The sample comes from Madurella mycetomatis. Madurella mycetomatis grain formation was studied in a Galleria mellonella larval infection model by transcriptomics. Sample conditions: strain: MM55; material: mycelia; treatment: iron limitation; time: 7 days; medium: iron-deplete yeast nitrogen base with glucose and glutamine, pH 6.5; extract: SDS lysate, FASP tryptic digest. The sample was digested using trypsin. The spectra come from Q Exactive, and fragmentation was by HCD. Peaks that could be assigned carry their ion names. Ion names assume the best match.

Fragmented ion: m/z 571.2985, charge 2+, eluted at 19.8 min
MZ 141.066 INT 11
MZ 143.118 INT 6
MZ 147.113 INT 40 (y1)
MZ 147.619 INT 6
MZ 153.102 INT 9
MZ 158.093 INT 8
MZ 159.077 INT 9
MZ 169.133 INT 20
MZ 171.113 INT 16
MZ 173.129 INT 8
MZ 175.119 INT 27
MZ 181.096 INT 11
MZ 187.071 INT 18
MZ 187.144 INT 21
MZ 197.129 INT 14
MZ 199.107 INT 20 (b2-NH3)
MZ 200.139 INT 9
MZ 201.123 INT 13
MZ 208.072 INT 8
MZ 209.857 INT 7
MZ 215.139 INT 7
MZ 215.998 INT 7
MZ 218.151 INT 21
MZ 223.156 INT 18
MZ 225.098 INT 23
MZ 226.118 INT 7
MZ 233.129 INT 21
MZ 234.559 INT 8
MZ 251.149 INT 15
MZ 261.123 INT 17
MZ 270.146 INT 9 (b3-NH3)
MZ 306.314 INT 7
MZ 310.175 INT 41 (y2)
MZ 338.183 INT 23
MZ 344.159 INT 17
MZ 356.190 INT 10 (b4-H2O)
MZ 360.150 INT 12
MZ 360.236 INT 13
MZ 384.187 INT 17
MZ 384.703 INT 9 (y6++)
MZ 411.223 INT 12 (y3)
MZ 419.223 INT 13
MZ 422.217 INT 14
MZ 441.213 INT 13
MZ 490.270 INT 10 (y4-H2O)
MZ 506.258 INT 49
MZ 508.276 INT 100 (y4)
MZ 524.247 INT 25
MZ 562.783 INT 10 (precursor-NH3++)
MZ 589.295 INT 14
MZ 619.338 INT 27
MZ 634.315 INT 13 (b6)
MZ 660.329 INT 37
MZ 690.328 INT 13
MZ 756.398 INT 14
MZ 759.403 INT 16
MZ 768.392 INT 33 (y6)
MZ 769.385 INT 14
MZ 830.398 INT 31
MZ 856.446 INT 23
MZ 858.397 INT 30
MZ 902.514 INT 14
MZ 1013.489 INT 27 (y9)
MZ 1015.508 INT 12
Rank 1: KSASPYPTYK
Confidence in the match: 99%
Formula: C53H80N12O16
Monoisotopic mass: 1140.5815 Da
Mass error: +0.8 ppm
Matched intensity: 29%
Bonds covered: 6 of 9
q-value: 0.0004
Source protein: Dol-P-Glc:Glc(2)Man(9)GlcNAc(2)-PP-Dol alpha-1,2-glucosyltransferase (MMYC01_205878, A0A175W630)
Location: 8-17
Taxon: Madurella mycetomatis
Order not shown by the fragments: S2-S4, P5-Y6